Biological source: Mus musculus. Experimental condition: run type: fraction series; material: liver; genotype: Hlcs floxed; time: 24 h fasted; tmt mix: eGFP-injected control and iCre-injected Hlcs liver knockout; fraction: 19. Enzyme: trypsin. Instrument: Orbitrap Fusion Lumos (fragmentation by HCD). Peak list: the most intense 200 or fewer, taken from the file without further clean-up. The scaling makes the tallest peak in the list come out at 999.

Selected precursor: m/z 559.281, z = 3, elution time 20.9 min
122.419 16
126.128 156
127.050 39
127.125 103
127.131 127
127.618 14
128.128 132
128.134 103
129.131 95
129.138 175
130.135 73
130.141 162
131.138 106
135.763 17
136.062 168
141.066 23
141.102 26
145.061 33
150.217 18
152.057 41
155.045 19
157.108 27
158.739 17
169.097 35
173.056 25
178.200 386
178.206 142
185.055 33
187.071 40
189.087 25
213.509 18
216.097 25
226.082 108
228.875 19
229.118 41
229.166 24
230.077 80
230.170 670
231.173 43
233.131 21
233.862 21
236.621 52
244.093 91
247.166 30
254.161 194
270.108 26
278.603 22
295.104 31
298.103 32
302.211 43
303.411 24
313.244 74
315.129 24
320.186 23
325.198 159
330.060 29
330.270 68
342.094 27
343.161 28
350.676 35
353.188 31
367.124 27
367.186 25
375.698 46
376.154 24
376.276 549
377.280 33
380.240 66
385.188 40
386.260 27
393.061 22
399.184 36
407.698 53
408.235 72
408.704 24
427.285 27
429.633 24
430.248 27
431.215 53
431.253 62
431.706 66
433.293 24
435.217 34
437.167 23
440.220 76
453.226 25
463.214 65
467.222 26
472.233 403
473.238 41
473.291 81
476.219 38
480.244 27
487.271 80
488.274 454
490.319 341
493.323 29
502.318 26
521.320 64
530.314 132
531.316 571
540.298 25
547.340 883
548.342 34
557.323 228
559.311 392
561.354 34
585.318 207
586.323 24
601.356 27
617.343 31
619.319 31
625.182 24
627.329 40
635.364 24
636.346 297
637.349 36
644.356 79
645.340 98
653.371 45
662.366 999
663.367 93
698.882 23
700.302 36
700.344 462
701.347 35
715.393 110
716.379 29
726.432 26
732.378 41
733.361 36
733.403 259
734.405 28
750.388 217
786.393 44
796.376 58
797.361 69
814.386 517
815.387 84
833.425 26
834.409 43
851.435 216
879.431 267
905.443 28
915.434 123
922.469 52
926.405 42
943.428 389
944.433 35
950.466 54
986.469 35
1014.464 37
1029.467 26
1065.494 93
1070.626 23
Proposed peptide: RPAM[Oxidation]LDNEADGNK[TMT6plex] (prob. 99%)
Mods: oxidation on M4 and a TMT 6/10/11-plex tag on K13
Molecular formula: C65[13C]4H115N20[15N]O25S
Theoretical neutral mass: 1674.8198 Da
Share of listed intensity explained: 69%
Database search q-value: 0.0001
Protein: Ubiquitin carboxyl-terminal hydrolase 7 (Usp7, Q6A4J8)
Residues: 635-647
Species: Mus musculus
Measured neutral mass: 1674.821 Da
Explained peaks: 126.128 reporter ion, 127.125 reporter ion, 127.131 reporter ion, 128.128 reporter ion, 128.134 reporter ion, 129.131 reporter ion, 129.138 reporter ion, 130.135 reporter ion, 130.141 reporter ion, 131.138 reporter ion, 141.102 internal-PA-CO, 145.061 internal-DG-CO, 169.097 internal-PA, 173.056 internal-DG, 187.071 internal-AD, 216.097 internal-NE-CO, 226.082 internal-NE-H2O, 229.118 internal-LD, 230.077 internal-DN, 230.170 intact tag, 231.173 intact tag isotope, 236.621 b_4++, 244.093 internal-NE, 254.161 b_2, 315.129 internal-NEA, 325.198 b_3, 343.161 internal-LDN, 350.676 b_6++, 376.154 internal-M[Oxidation]LD, 376.276 y_1, 377.280 y_1 isotope, 399.184 b_7-NH3++, 407.698 b_7++, 408.235 b_4-CH4SO, 463.214 b_8-H2O++, 472.233 b_4, 473.238 b_4 isotope, 473.291 y_2-NH3, 490.319 y_2, 521.320 b_5-CH4SO, 530.314 y_3-NH3, 547.340 y_3, 548.342 y_3 isotope, 557.323 a_5, 585.318 b_5, 586.323 b_5 isotope, 636.346 b_6-CH4SO, 637.349 b_6-CH4SO isotope, 644.356 y_4-H2O, 645.340 y_4-NH3, 662.366 y_4, 663.367 y_4 isotope, 700.344 b_6, 701.347 b_6 isotope, 715.393 y_5-H2O, 716.379 y_5-NH3, 733.403 y_5, 734.405 y_5 isotope, 750.388 b_7-CH4SO, 786.393 a_7, 796.376 b_7-H2O, 797.361 b_7-NH3, 814.386 b_7, 815.387 b_7 isotope, 879.431 b_8-CH4SO, 915.434 a_8, 926.405 b_8-NH3, 943.428 b_8, 944.433 b_8 isotope, 950.466 b_9-CH4SO, 986.469 a_9, 1014.464 b_9, 1065.494 b_10-CH4SO